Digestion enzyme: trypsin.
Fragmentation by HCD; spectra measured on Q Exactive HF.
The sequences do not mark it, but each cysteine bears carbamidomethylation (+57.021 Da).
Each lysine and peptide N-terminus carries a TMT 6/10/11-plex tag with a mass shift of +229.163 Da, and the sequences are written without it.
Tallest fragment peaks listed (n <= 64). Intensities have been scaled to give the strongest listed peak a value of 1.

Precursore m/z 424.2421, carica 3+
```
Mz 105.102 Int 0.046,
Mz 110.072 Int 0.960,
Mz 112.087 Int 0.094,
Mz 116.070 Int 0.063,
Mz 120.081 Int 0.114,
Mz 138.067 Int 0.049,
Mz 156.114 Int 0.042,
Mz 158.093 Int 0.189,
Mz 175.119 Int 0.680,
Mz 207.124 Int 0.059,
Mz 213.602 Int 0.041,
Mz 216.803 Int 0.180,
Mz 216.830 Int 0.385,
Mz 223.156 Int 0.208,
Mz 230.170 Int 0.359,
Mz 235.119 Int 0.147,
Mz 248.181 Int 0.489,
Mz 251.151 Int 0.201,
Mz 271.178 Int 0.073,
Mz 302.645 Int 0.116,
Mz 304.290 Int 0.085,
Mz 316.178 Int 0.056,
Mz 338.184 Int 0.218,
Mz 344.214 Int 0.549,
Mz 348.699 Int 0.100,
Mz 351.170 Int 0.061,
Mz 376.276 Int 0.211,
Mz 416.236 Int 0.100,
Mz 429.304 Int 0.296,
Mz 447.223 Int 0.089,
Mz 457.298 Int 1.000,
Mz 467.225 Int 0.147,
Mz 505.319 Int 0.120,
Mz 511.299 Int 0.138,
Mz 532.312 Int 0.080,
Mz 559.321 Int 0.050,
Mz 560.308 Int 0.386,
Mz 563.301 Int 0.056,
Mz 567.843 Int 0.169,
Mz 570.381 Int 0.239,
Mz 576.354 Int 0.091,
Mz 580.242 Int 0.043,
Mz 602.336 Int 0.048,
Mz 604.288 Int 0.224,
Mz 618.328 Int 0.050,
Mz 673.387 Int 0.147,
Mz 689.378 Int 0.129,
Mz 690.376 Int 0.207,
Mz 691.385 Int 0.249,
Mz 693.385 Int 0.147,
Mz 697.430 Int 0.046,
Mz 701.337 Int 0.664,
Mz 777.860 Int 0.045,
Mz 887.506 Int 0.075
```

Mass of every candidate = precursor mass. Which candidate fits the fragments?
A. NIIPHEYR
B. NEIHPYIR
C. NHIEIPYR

Choose A, NIIPHEYR. The counts of b and y ions that match are 10 for A, 2 for B and 3 for C.

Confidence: secure, 99%
Peaks accounted for: 110.072 imm H | 112.087 imm R-NH3 | 158.093 y1-NH3 | 175.119 y1 | 207.124 PH-CO internal | 230.170 cleaved tag | 235.119 PH internal | 302.645 y4^2 | 338.184 y2 | 344.214 b1 | 351.170 y5^2 | 429.304 a2 | 457.298 b2 | 467.225 y3 | 570.381 b3 | 604.288 y4 | 701.337 y5